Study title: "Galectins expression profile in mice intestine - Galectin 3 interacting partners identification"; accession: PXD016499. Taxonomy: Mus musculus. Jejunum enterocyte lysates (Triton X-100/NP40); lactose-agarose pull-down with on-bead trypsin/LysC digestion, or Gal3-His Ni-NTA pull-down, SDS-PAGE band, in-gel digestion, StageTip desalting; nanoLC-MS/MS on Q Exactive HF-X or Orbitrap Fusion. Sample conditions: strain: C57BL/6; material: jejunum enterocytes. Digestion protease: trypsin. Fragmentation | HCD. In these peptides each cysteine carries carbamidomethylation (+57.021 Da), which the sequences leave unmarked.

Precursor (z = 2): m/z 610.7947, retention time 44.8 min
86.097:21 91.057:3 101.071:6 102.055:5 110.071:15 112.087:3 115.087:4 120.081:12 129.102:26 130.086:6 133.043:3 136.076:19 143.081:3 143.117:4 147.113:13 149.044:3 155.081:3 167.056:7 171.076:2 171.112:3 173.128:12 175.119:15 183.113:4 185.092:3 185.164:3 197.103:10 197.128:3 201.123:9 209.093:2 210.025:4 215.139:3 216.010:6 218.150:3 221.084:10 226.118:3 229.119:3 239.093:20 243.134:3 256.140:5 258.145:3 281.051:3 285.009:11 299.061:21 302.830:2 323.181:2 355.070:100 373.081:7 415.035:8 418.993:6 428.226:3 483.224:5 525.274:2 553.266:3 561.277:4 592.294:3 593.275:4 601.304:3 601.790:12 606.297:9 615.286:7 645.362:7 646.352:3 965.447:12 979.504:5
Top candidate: (ac)-GRPFDYNGPR
Estimated confidence: very weak
Lower-ranked matches: none found
Peak labels: 175.119 = y1, 606.297 = y5, 965.447 = y8, 483.224 = y8^2, 561.277 = y9^2, 256.140 = b2, 615.286 = b5, 601.790 = precursor-H2O^2, 112.087 = immonium R-NH3, 120.081 = immonium F, 136.076 = immonium Y